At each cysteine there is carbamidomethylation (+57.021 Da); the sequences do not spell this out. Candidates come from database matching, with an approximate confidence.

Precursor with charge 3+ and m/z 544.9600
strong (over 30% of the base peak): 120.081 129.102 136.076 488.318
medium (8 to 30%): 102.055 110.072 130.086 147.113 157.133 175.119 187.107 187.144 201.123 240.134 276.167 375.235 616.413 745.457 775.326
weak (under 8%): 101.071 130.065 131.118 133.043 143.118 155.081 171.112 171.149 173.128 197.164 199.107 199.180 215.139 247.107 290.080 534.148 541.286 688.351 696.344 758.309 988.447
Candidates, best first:
* KLCEEDLEKLVTR [secure]
Modified residues: only the fixed ones | Formula: C69H121N19O24S | Theoretical neutral mass: 1631.8553 Da | Mass error: +1.8 ppm | Matched intensity: 31% | Bonds covered: 8 of 12 | Protein's organism: Homo sapiens
Annotated peaks: {"imm(E)": 102.06, "imm(C(cam))": 133.04, "y1": 175.12, "y2": 276.17, "y3": 375.24, "y4": 488.32, "internal CEED": 534.15, "y5": 616.41, "y11++": 696.34, "y6": 745.46, "b6-NH3": 758.31, "b6": 775.33}

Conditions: The specimen is from Homo sapiens. Experimental condition: material: peripheral blood mononuclear cells; treatment: inflammatory stimulation; extract: nuclear proteins; method: Q Exactive LC-MS/MS. Protein cleavage by trypsin. MS2 fragmentation method: HCD.